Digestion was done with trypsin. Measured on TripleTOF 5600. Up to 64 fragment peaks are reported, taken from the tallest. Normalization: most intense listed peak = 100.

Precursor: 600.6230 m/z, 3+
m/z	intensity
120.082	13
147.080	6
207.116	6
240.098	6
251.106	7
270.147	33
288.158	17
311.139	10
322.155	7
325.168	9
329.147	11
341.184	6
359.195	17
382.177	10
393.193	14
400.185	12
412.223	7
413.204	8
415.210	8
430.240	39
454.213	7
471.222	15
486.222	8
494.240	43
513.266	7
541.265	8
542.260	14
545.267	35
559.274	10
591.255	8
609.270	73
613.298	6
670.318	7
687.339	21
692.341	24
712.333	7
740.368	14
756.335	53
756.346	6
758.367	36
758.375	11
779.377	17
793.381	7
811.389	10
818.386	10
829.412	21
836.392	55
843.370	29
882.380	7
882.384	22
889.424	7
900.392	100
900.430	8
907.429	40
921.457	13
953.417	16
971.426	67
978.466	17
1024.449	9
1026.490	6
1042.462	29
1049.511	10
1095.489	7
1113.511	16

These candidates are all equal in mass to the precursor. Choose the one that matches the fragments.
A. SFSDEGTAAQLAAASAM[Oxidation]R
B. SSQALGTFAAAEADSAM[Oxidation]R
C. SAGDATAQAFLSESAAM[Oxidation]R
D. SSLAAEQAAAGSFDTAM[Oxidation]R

Option D.

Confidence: 99%
Labelled peaks:
m/z 120.082: immonium F
m/z 270.147: b3-H2O
m/z 288.158: b3
m/z 322.155: y2
m/z 329.147: AEQ internal
m/z 341.184: b4-H2O
m/z 359.195: b4
m/z 393.193: y3
m/z 400.185: AAEQ internal
m/z 412.223: b5-H2O
m/z 430.240: y4-CH4SO
m/z 486.222: y9^2
m/z 494.240: y4
m/z 541.265: b6-H2O
m/z 545.267: y5-CH4SO
m/z 559.274: b6
m/z 591.255: y5-H2O
m/z 609.270: y5
m/z 670.318: b7-NH3
m/z 687.339: b7
m/z 692.341: y6-CH4SO
m/z 740.368: b8-H2O
m/z 756.335: y6
m/z 758.367: b8
m/z 811.389: b9-H2O
m/z 829.412: b9
m/z 836.392: y8-CH4SO
m/z 843.370: y7
m/z 882.380: y8-H2O
m/z 900.392: y8
m/z 900.430: b10
m/z 907.429: y9-CH4SO
m/z 953.417: y9-H2O
m/z 971.426: y9
m/z 978.466: y10-CH4SO
m/z 1024.449: y10-H2O
m/z 1026.490: b12-H2O
m/z 1042.462: y10
m/z 1049.511: y11-CH4SO
m/z 1095.489: y11-H2O
m/z 1113.511: y11